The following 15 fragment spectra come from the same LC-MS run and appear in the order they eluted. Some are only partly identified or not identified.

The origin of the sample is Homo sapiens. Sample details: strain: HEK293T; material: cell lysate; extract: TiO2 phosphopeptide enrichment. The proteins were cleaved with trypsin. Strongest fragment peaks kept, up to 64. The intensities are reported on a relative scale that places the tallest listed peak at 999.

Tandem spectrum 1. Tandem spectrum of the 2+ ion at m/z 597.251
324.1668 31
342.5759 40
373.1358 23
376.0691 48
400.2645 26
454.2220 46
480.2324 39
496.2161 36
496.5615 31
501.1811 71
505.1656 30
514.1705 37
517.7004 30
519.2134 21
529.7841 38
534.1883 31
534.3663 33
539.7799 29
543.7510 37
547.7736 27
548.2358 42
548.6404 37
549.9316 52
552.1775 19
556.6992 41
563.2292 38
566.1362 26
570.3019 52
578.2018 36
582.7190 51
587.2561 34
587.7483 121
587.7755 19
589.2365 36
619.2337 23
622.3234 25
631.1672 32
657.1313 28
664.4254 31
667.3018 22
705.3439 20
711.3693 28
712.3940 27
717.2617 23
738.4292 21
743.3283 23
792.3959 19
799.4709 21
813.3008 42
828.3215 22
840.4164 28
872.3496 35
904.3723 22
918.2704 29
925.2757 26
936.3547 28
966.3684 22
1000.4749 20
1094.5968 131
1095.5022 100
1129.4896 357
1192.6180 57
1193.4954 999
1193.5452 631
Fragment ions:
936.3547: y6
501.1811: b3 +KEY[Phospho]
872.3496: b6 +EEI
1193.4954: precursor
Possible peptides:
1. KEY[Phospho]EEIM[Oxidation]R (probable)
Source protein: Nucleolar transcription factor 1 (UBTF, P17480); Measured neutral mass: 1192.487 Da

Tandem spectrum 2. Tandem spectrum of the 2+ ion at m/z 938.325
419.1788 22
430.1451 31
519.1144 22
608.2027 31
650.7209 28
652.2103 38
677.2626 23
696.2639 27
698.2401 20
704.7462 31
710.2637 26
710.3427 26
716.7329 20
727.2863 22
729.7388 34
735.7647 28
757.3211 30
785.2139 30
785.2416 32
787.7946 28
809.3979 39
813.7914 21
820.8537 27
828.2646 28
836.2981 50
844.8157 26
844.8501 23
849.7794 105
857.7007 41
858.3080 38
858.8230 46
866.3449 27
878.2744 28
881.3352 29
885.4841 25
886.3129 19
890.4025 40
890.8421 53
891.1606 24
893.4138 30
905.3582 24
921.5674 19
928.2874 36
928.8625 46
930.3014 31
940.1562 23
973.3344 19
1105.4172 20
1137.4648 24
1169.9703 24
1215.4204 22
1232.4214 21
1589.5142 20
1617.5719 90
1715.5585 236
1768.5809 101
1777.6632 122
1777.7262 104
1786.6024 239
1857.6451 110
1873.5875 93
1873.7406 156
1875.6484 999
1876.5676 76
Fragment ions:
419.1788: y4
677.2626: y6 +EE
1715.5585: b13
1786.6024: b14 +A
886.3129: b7-NH3
785.2416: b12-NH3^2+
1617.5719: b13-H3PO4
849.7794: b13-NH3^2+
1768.5809: b14-H2O
844.8157: b14-H3PO4^2+
1875.6484: precursor
Possible peptides:
1. QYHESEEES[Phospho]EEEEAA (possible)
2. QYHES[Phospho]EEESEEEEAA (unlikely)
These differ only in where the modification sits.
Source protein: Probable RNA-binding protein EIF1AD (EIF1AD, Q8N9N8); Measured neutral mass: 1874.635 Da

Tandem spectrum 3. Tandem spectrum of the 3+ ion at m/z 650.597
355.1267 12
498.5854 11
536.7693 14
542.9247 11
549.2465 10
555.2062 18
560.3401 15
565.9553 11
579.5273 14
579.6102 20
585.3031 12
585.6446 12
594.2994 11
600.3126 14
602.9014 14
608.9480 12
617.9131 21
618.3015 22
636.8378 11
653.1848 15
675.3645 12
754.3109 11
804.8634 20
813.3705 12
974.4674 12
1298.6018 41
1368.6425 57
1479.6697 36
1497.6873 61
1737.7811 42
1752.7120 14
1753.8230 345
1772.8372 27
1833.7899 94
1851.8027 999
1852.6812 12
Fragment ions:
560.3401: y5
675.3645: y6 +D
1368.6425: y12
1497.6873: y13 +E
813.3705: y14^2+ +Q
653.1848: b5
974.4674: y9-H3PO4
600.3126: y11-H3PO4^2+
1479.6697: y13-H2O
804.8634: y14-NH3^2+
355.1267: b3-H3PO4
555.2062: b5-H3PO4
Possible peptides:
1. [Acetyl]-S[Phospho]DQEAKPS[Phospho]TEDLGDKK (possible)
2. [Acetyl]-S[Phospho]DQEAKPST[Phospho]EDLGDKK (unlikely)
These differ only in where the modification sits.
Source protein: Small ubiquitin-related modifier 1 (SUMO1, P63165); Measured neutral mass: 1948.769 Da

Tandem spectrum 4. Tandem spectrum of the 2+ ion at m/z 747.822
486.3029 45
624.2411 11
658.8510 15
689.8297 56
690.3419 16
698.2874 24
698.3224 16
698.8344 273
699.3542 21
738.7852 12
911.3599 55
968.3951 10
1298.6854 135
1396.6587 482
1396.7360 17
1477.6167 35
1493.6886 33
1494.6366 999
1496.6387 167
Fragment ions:
486.3029: y4
911.3599: b9-H3PO4
698.8344: precursor-H3PO4^2+
1494.6366: precursor
Possible peptides:
1. RS[Phospho]ATSTSAS[Phospho]PTLR (unlikely)
2. RSATS[Phospho]TSAS[Phospho]PTLR (unlikely)
3. RSATSTS[Phospho]AS[Phospho]PTLR (unlikely)
4. RSAT[Phospho]STSAS[Phospho]PTLR (unlikely)
These differ only in where the modification sits.
Measured neutral mass: 1493.629 Da

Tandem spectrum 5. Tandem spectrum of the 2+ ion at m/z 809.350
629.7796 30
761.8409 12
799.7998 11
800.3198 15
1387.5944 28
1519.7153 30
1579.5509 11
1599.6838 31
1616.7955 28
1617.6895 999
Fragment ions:
629.7796: y11^2+
1387.5944: y12 +E
1617.6895: precursor
Possible peptides:
1. TEEGPTLSY[Phospho]GRDGR (possible)
2. TEEGPTLS[Phospho]YGRDGR (unlikely)
3. TEEGPT[Phospho]LSYGRDGR (unlikely)
These differ only in where the modification sits.
Measured neutral mass: 1616.685 Da

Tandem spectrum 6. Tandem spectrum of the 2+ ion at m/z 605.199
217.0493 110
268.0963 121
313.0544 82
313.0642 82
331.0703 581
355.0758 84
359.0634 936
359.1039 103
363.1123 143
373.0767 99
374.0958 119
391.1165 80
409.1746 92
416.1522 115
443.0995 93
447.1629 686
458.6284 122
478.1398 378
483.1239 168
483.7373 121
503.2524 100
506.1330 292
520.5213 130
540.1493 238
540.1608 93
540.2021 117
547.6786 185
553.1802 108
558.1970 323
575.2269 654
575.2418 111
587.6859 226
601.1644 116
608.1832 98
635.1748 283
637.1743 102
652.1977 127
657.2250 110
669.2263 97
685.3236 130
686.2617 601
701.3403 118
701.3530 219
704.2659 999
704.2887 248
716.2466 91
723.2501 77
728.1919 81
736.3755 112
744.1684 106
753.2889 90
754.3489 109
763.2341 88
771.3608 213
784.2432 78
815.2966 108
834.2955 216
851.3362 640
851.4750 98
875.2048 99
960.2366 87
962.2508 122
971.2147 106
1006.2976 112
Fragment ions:
447.1629: y3 +Y[Phospho]GK
575.2269: y4 +Q
704.2659: y5 +E
851.3362: y6 +F
547.6786: y7^2+ +Y[Phospho]
359.0634: b2 +DY[Phospho]
506.1330: b3 +F
635.1748: b4 +E
763.2341: b5 +Q
558.1970: y4-NH3
686.2617: y5-H2O
331.0703: a2
478.1398: a3
Possible peptides:
1. DY[Phospho]FEQY[Phospho]GK (confident)
Measured neutral mass: 1208.383 Da

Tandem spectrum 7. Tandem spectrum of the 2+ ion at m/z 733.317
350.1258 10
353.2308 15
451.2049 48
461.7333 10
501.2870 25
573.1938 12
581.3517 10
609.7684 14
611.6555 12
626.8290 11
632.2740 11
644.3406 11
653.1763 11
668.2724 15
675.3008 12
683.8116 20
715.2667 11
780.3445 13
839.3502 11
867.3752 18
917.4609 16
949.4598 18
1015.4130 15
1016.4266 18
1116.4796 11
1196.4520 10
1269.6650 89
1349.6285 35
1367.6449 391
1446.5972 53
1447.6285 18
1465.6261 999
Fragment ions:
501.2870: y4
668.2724: y5 +S[Phospho]
1015.4130: y8 +PSY
1196.4520: y9 +T[Phospho]
451.2049: b3 +IRT[Phospho]
917.4609: y8-H3PO4
353.2308: b3-H3PO4
780.3445: b6-H2O
867.3752: b7-H3PO4
1465.6261: precursor
Possible peptides:
1. IRT[Phospho]PSYS[Phospho]PTQR (possible)
2. IRT[Phospho]PSY[Phospho]SPTQR (unlikely)
3. IRT[Phospho]PS[Phospho]YSPTQR (unlikely)
These differ only in where the modification sits.
Source protein: Histone-lysine N-methyltransferase 2A (KMT2A, Q03164); Measured neutral mass: 1464.619 Da

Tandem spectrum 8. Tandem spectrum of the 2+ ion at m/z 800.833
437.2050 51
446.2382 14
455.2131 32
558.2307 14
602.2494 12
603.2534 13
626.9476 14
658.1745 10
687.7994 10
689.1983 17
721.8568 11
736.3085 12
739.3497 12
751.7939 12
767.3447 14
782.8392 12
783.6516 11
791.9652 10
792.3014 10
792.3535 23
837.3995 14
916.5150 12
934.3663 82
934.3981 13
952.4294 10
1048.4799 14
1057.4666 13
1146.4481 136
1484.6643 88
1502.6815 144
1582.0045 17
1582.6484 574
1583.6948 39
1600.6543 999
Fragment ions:
934.3663: y8
1146.4481: y10 +PD
736.3085: y13^2+ +PLD
455.2131: b4
739.3497: y7-H3PO4
1048.4799: y10-H3PO4
437.2050: b4-H2O
1057.4666: b10-H3PO4
792.3014: precursor-NH3^2+
1600.6543: precursor
Possible peptides:
1. EPLDPDPSHS[Phospho]PSDK (possible)
2. EPLDPDPS[Phospho]HSPSDK (unlikely)
3. EPLDPDPSHSPS[Phospho]DK (unlikely)
These differ only in where the modification sits.
Source protein: Torsin-1A-interacting protein 2 (TOR1AIP2, Q8NFQ8); Measured neutral mass: 1599.651 Da

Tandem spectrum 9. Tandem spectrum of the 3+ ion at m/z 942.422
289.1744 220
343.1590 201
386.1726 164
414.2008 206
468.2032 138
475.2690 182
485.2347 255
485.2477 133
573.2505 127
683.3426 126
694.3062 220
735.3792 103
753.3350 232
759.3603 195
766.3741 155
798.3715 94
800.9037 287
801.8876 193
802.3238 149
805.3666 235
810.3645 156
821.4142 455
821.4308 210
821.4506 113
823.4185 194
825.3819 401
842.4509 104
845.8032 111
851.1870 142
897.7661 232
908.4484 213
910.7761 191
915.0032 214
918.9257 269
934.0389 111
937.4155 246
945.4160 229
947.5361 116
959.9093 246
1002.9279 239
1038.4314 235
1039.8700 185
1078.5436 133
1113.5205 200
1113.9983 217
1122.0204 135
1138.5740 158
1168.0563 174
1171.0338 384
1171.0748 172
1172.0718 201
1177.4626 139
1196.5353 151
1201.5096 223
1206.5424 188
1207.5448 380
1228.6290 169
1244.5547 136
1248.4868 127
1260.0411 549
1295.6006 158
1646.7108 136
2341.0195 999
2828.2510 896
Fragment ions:
475.2690: y4
821.4142: y8
908.4484: y9 +S
1078.5436: y11 +GI
1646.7108: y17
945.4160: y19^2+ +QD
2341.0195: y23
1171.0338: y23^2+
1206.5424: y24^2+ +A
343.1590: b3 +VNE
414.2008: b4 +A
485.2347: b5 +A
1002.9279: b20^2+
1113.9983: y22-NH3^2+
1122.0204: y23-H3PO4^2+
468.2032: b5-NH3
694.3062: b7-NH3
825.3819: b17-H3PO4^2+
1260.0411: b26-H2O^2+
Possible peptides:
1. VNEAAPEKPQDDS[Phospho]GTAGGISSTSASVNR (possible)
2. VNEAAPEKPQDDSGT[Phospho]AGGISSTSASVNR (unlikely)
These differ only in where the modification sits.
Source protein: E3 ubiquitin-protein ligase UBR4 (UBR4, Q5T4S7); Measured neutral mass: 2824.244 Da

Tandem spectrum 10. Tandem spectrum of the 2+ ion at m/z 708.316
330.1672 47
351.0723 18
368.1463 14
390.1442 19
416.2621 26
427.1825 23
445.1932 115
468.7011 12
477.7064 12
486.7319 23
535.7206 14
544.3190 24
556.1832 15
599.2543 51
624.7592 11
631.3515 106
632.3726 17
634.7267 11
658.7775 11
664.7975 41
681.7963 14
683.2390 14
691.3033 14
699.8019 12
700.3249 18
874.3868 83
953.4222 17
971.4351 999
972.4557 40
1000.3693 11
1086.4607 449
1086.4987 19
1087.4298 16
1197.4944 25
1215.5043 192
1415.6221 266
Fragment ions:
416.2621: y3 +QIR
544.3190: y4 +Q
631.3515: y5 +S
874.3868: y6 +Y[Phospho]
971.4351: y7 +P
1086.4607: y8 +D
1215.5043: y9 +E
664.7975: y10^2+ +L
330.1672: b3 +SLE
445.1932: b4 +D
1000.3693: b8
953.4222: y7-H2O
477.7064: y7-NH3^2+
1197.4944: y9-H2O
599.2543: y9-H2O^2+
427.1825: b4-H2O
699.8019: precursor-NH3^2+
1415.6221: precursor
556.1832: PY[Phospho]SQ internal
Possible peptides:
1. SLEDPY[Phospho]SQQIR (confident)
Source protein: Integrator complex subunit 7 (INTS7, Q9NVH2); Measured neutral mass: 1414.617 Da

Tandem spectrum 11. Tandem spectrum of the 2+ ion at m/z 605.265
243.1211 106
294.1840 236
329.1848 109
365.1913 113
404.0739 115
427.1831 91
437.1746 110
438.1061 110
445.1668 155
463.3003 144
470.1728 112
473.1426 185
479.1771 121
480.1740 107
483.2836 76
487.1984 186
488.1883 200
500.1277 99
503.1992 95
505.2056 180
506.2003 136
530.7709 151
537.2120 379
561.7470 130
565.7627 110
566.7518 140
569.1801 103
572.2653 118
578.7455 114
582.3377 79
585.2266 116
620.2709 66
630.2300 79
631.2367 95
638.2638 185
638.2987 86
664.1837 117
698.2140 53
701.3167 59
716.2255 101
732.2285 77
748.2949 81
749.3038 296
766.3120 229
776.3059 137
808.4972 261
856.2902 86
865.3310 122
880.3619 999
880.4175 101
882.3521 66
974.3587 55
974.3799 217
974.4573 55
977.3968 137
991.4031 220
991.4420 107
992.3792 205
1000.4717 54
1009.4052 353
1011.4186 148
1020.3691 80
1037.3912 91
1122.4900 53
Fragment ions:
294.1840: y2 +FK
537.2120: y3 +Y[Phospho]
638.2638: y4 +T
766.3120: y5 +Q
880.3619: y6 +N
1009.4052: y7 +E
505.2056: y7^2+
1122.4900: y8 +L
561.7470: y8^2+
572.2653: b5
991.4031: y7-H2O
992.3792: y7-NH3
427.1831: b4-NH3
473.1426: QTY[Phospho] internal
Possible peptides:
1. SLENQTY[Phospho]FK (confident)
Source protein: A-kinase anchor protein 9 (AKAP9, Q99996); Measured neutral mass: 1208.515 Da

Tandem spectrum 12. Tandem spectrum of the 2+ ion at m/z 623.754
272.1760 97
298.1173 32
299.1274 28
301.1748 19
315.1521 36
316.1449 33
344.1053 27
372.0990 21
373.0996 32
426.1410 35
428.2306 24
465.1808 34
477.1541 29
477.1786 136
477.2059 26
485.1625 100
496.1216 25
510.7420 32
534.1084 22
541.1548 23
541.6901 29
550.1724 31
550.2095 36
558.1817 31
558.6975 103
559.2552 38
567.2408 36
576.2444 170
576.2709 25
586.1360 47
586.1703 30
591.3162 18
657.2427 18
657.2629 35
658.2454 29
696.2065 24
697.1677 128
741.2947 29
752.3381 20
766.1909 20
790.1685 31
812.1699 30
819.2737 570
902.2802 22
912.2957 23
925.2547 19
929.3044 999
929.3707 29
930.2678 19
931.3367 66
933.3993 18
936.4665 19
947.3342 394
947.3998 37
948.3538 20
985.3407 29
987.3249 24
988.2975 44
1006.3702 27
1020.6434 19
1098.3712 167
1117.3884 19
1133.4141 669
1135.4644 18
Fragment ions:
477.1786: y3 +Y[Phospho]SK
576.2444: y4 +V
819.2737: y5 +Y[Phospho]
947.3342: y6 +Q
1133.4141: y7 +W
428.2306: b3 +IWQ
558.6975: y7-NH3^2+
272.1760: a2
372.0990: QY[Phospho] internal
586.1360: Y[Phospho]VY[Phospho] internal
657.2427: WQY[Phospho]V internal
Possible peptides:
1. IWQY[Phospho]VY[Phospho]SK (probable)
Measured neutral mass: 1245.493 Da

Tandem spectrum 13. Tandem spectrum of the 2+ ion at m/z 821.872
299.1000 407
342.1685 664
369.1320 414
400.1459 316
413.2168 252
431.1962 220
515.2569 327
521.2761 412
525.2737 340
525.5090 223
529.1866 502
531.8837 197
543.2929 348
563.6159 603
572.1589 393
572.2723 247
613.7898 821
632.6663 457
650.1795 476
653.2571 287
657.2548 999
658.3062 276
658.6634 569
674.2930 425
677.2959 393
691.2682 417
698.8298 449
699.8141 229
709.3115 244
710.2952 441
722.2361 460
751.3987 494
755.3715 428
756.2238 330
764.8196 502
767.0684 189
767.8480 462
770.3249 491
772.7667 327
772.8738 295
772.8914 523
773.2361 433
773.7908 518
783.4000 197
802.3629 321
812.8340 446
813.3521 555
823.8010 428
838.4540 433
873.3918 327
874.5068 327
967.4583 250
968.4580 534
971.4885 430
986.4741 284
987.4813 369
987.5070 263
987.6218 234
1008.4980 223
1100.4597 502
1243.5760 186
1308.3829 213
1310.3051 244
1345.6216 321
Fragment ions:
299.1000: y2 +S[Phospho]I
400.1459: y3 +T
529.1866: y4 +E
657.2548: y5 +Q
770.3249: y6 +I
1100.4597: y9 +DSQ
658.3062: b6
873.3918: b8 +SQ
986.4741: b9 +I
1243.5760: b11 +QE
525.2737: b5-H2O
968.4580: b9-H2O
772.8738: precursor-H3PO4^2+
813.3521: precursor-NH3^2+
Possible peptides:
1. EAQTLDSQIQETS[Phospho]I (probable)
2. EAQTLDSQIQET[Phospho]SI (unlikely)
These differ only in where the modification sits.
Source protein: Microtubule-associated protein 4 (MAP4, P27816); Measured neutral mass: 1641.729 Da

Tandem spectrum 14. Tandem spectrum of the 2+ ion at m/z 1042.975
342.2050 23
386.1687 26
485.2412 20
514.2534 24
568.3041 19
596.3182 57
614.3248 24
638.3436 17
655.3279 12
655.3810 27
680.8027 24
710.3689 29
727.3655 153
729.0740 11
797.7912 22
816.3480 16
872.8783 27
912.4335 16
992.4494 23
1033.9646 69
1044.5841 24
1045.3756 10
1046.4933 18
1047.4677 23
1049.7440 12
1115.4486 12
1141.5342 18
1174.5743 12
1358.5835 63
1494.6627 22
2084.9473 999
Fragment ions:
816.3480: y6
1358.5835: y11
342.2050: b3 +IEV
514.2534: b5 +GD
727.3655: b7 +VN
1141.5342: b11
1033.9646: precursor-H2O^2+
2084.9473: precursor
Possible peptides:
1. IEVGDVNPSETQY[Phospho]ISEPK (likely)
2. IEVGDVNPSETQYIS[Phospho]EPK (unlikely)
These differ only in where the modification sits.
Source protein: Ubiquitin carboxyl-terminal hydrolase 48 (USP48, Q86UV5); Measured neutral mass: 2083.935 Da

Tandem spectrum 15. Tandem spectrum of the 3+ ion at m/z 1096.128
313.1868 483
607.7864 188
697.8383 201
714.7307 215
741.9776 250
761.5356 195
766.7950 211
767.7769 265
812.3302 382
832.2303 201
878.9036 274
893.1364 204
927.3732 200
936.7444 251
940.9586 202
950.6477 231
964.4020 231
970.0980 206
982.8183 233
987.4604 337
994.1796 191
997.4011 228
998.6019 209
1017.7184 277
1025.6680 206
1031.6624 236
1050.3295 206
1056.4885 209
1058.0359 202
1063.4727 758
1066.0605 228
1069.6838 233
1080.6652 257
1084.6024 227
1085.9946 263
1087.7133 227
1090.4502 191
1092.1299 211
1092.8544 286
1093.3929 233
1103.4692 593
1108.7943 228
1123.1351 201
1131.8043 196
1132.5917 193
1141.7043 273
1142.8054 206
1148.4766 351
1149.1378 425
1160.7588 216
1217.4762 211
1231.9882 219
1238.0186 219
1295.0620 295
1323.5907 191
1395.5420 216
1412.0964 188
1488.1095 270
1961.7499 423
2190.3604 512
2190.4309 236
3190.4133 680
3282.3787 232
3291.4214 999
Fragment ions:
812.3302: y8
766.7950: y15^2+
1395.5420: y27^2+
313.1868: b3 +LQA
1056.4885: b10
1238.0186: b24^2+
1063.4727: precursor-H3PO4^3+
1090.4502: precursor-NH3^3+
Possible peptides:
1. LQAALDDEEAGGRPAMEPGNGS[Phospho]LDLGGDS[Phospho]AGR (possible)
Measured neutral mass: 3285.362 Da